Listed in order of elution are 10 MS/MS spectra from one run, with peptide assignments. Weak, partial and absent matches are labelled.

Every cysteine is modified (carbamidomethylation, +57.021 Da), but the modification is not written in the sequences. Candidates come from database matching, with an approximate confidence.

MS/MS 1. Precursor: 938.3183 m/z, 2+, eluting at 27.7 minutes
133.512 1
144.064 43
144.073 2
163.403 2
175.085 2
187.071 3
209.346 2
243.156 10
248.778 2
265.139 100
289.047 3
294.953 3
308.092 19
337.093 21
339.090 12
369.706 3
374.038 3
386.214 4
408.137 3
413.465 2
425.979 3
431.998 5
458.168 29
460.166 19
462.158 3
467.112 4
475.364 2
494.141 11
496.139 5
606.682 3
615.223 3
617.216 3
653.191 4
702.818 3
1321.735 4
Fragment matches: no assignments
Leading candidate: unknown

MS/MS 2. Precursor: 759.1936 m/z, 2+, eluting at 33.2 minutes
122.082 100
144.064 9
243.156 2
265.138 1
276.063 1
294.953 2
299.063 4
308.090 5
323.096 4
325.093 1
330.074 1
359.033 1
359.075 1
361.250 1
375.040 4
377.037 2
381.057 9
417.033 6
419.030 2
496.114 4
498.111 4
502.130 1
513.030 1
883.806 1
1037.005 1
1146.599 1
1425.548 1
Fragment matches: no assignments
Leading candidate: unassigned

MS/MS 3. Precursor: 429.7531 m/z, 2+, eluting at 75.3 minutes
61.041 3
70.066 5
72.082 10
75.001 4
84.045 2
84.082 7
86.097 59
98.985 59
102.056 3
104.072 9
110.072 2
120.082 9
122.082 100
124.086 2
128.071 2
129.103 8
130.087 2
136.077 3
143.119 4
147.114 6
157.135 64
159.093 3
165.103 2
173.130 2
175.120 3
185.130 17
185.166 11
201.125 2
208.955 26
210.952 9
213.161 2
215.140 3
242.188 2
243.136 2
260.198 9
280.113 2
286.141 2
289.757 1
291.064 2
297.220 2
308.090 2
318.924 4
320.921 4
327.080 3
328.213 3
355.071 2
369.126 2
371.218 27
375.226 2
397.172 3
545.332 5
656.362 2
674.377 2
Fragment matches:
147.11 → y1 +K
260.20 → y2 +L
375.23 → y3 +D
545.33 → y5 +GL
674.38 → y6 +E
185.13 → b2 +AL
129.10 → y1-H2O
130.09 → y1-NH3
242.19 → y2-H2O
656.36 → y6-H2O
157.14 → a2
286.14 → GLD internal
84.05 → immonium E-H2O
84.08 → immonium K-NH3
86.10 → immonium L/I
102.06 → immonium E
Leading candidate: ALEGLDLK (high)
Monoisotopic mass: 857.4858 Da
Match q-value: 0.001

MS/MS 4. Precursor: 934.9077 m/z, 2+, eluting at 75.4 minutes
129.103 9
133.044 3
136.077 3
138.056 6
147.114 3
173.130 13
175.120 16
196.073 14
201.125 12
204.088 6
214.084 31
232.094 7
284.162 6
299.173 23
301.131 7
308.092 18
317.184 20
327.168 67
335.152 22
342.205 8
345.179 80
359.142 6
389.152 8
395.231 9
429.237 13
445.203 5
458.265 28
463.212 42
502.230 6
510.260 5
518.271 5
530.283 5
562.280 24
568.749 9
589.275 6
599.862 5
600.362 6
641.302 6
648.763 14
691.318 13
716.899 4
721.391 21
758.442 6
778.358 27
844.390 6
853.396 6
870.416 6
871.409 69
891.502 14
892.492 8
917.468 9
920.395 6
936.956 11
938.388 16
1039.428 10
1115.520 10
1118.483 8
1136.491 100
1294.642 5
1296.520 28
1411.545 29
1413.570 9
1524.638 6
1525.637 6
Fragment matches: no assignments
Leading candidate: no reliable match

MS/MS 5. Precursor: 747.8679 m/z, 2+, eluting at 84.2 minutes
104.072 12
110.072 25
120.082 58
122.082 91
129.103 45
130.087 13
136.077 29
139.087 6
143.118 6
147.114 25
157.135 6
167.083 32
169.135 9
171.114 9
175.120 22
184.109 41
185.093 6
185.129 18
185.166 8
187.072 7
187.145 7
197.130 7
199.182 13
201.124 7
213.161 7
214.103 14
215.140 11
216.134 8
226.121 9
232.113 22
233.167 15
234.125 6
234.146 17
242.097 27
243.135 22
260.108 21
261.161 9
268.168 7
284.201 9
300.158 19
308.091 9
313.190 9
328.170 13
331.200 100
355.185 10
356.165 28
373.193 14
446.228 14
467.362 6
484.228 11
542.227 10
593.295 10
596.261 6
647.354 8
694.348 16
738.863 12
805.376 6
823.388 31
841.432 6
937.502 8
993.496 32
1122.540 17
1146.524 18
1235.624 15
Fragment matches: no assignments
Leading candidate: no peptide assigned

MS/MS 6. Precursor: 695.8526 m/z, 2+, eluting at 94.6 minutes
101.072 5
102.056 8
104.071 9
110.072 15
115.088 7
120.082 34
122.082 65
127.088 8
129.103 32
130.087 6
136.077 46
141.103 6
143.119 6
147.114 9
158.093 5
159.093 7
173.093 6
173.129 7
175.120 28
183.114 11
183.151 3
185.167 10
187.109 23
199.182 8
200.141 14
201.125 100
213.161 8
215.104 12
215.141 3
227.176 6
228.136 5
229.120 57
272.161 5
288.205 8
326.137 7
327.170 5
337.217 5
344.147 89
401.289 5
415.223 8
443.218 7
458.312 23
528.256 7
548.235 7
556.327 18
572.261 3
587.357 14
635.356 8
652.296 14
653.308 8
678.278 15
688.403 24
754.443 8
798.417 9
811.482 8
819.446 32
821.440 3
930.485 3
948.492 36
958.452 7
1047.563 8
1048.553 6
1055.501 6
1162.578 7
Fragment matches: no assignments
Leading candidate: no confident match

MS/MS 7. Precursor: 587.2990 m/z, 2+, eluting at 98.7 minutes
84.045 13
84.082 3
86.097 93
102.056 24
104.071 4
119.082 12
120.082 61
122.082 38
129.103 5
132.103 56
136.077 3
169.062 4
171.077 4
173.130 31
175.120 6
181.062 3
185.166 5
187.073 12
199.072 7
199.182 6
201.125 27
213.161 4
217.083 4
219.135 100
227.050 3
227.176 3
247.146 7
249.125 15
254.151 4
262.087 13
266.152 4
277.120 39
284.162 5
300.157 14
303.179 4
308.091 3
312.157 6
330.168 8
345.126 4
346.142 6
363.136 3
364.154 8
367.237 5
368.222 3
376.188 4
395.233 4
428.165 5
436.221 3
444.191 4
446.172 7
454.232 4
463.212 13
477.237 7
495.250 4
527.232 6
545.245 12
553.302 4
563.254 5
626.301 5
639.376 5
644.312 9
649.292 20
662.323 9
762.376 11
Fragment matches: no assignments
Leading candidate: unidentified

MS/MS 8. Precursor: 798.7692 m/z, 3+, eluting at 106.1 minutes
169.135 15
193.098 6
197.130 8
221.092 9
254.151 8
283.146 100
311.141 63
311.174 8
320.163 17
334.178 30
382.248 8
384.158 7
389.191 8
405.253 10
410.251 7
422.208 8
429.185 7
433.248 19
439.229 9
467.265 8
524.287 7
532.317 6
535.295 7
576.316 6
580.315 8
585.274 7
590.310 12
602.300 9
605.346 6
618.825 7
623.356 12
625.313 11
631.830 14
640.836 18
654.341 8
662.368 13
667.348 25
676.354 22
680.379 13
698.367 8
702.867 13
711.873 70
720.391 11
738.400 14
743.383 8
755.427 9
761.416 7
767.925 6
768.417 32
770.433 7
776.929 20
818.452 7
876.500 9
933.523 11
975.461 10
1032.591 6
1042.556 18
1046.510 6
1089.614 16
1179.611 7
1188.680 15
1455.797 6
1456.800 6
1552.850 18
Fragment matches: no assignments
Leading candidate: not identified

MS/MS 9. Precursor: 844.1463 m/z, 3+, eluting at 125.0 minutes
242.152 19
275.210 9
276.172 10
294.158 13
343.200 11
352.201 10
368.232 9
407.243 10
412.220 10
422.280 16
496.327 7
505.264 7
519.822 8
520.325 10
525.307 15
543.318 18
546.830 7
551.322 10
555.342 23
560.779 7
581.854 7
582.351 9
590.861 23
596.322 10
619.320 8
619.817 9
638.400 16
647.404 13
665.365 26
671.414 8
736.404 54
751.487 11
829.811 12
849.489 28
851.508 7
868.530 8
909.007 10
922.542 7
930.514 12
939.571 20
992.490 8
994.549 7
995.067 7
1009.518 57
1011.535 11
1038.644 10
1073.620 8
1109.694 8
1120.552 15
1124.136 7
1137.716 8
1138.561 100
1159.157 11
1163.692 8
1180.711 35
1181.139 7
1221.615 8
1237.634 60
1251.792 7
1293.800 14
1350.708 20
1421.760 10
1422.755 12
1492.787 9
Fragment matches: no assignments
Leading candidate: unknown

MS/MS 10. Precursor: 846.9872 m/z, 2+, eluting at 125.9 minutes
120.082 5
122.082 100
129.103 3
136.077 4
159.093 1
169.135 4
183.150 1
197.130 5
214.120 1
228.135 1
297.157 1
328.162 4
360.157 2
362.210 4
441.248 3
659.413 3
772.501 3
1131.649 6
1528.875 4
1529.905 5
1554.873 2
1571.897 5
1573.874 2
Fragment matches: no assignments
Leading candidate: none found

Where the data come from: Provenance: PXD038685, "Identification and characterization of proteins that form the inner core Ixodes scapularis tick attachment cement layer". Organisms in this study: Ixodes scapularis and Oryctolagus cuniculus. Sample conditions: extract: urea protein extract, trypsin digest. Protease: trypsin. Acquired on Q Exactive HF.